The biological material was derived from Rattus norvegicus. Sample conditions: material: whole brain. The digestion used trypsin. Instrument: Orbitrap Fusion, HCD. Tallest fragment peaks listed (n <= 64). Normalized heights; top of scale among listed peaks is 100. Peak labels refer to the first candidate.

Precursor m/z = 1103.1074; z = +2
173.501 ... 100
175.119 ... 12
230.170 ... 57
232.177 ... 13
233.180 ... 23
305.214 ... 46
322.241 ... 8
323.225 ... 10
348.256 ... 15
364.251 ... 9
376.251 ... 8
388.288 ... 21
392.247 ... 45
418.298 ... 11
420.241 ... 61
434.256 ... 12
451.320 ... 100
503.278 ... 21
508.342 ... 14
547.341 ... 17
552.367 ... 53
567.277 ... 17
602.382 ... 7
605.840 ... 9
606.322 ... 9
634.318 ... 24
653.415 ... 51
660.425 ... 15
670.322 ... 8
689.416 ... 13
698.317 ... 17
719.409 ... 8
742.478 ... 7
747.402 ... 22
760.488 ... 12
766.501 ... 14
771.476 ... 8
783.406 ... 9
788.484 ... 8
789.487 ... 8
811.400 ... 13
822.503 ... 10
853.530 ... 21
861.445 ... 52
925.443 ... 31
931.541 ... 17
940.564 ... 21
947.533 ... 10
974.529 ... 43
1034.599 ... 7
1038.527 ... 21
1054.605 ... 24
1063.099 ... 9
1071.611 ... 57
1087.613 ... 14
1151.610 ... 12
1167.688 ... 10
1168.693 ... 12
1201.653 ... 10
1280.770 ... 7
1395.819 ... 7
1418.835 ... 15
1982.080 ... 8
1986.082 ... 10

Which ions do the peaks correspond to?
451.320: y1 +K(tmtpro), 552.367: y2 +T, 653.415: y3 +T, 766.501: y4 +I, 853.530: y5 +S, 940.564: y6 +S, 1054.605: y7 +N, 1167.688: y8 +I, 1280.770: y9 +I, 420.241: b1 +(tmtpro)-D, 567.277: b2 +M(ox), 698.317: b3 +M, 811.400: b4 +L, 925.443: b5 +N, 1038.527: b6 +I, 1151.610: b7 +I, 503.278: b2-CH4SO, 634.318: b3-CH4SO, 747.402: b4-CH4SO, 861.445: b5-CH4SO, 974.529: b6-CH4SO, 1087.613: b7-CH4SO, 1201.653: b8-CH4SO, 392.247: a1, 670.322: a3, 783.406: a4, 305.214: tag ion, 1168.693: y8 M+1

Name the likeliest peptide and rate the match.
(tmtpro)-DM(ox)MLNIINSSITTK(tmtpro), 95%
Looks chimeric with: (tmtpro)-SPISVPGGSALISNLGK(tmtpro) (2+, m/z 1103.16): 508.342: y2, 602.382: b3, 689.416: b4, 788.484: b5, 822.503: y5